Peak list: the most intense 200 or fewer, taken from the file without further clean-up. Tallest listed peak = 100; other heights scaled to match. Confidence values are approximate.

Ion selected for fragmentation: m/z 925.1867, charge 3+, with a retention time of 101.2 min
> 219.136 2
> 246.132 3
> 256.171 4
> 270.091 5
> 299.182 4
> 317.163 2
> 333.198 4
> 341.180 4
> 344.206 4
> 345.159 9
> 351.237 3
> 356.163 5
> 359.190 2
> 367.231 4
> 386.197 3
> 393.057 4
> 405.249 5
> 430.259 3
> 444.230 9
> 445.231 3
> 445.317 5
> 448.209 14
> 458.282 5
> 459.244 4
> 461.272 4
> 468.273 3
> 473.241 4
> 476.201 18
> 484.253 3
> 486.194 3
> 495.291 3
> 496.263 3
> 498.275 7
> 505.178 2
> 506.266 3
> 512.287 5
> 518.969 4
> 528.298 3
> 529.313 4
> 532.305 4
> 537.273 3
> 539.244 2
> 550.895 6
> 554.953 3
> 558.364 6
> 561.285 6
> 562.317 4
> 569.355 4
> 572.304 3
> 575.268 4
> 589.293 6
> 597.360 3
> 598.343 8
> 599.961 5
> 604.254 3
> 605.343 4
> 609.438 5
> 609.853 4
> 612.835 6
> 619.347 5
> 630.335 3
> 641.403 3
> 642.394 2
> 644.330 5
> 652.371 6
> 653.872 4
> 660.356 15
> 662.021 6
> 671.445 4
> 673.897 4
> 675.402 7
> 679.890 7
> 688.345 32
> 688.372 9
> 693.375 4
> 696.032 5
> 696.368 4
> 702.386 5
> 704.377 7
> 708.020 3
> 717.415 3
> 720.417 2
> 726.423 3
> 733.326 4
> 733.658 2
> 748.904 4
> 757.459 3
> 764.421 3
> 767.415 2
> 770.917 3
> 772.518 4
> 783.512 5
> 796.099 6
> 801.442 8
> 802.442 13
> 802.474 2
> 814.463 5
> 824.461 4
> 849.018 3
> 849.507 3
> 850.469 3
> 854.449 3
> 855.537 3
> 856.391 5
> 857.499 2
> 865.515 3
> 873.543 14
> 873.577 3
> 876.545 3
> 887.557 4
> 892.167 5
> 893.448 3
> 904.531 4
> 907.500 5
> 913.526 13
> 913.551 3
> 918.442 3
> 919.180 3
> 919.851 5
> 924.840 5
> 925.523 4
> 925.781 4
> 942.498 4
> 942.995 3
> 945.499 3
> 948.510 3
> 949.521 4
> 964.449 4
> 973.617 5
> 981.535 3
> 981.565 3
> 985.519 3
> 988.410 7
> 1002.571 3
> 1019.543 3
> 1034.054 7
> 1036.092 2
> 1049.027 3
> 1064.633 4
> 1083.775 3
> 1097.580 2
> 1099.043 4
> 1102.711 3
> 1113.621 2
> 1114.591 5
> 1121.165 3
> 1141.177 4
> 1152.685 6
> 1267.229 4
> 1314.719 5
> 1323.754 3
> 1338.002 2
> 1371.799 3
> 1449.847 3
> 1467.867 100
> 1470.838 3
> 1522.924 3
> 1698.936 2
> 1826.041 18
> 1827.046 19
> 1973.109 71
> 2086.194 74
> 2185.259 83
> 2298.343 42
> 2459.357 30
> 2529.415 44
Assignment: MLAC(+57.02)IVLFETKPPMGLVTTLANILK (high, 99%)
PTMs: carbamidomethylation on C4
Elemental formula: C127H217N29O33S3
Error: +1.0 ppm
Matched intensity: 54%
Bond coverage: 12 of 24
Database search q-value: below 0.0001
Protein: Vitellogenin (LOC115192166, A0A674F724)
Precursor neutral mass: 2772.538 Da
Assignments: 1467.867 [y14] | 2185.259 [y20] | 2086.194 [y19] | 1973.109 [y18] | 2529.415 [y23] | 2298.343 [y21] | 688.345 [b6] | 1827.046 [y17 isotope] | 1826.041 [y17] | 476.201 [b4] | 660.356 [a6] | 873.543 [y8] | 913.526 [y17++] | 345.159 [int LAC(+57.02)] | 444.230 [int AC(+57.02)IV] | 801.442 [b7] | 498.275 [int PMGLV] | 561.285 [a5] | 589.293 [b5] | 558.364 [y5] | 702.386 [b12++] | 904.531 [y17-H2O++] | 341.180 [int ETK-H2O] | 942.498 [b17-NH3++] | 1141.177 [y21-NH3++] | 671.445 [y6] | 693.375 [b12-H2O++] | 849.018 [y16++] | 445.231 [int AC(+57.02)IV isotope] | 855.537 [y8-H2O] | 1449.847 [y14-H2O] | 942.995 [b17-NH3++ isotope] | 919.180 [precursor-H2O+++] | 948.510 [b8] | 359.190 [int ETK]

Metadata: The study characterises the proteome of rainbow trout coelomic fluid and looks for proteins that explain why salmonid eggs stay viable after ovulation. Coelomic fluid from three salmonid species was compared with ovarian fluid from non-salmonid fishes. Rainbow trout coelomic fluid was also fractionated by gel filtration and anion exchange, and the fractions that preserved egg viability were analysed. Enzymatic digestion was performed using trypsin. Data were collected on timsTOF Pro.